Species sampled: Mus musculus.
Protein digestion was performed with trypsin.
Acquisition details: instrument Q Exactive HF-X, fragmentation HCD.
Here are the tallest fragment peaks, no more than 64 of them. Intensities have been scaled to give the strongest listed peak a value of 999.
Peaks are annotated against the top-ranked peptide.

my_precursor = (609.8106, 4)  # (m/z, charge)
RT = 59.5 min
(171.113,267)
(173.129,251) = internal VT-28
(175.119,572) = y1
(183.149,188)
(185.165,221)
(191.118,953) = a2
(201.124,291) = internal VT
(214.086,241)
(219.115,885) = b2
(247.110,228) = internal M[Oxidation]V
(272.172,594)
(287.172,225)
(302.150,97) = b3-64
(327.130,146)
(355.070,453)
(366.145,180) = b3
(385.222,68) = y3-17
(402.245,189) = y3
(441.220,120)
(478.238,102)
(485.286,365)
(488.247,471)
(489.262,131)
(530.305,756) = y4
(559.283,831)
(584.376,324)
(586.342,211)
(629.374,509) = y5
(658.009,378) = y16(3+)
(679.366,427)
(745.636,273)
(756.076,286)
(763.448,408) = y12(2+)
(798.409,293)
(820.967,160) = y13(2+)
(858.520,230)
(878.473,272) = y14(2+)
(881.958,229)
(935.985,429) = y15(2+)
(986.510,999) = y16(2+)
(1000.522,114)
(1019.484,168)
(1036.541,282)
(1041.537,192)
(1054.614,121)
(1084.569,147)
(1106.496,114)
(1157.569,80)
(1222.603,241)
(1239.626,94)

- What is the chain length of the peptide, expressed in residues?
  Its length is 20 residues.

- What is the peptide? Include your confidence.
  * AFM[Oxidation]VTDDDIRKQEELVQQVR	near certain, 99%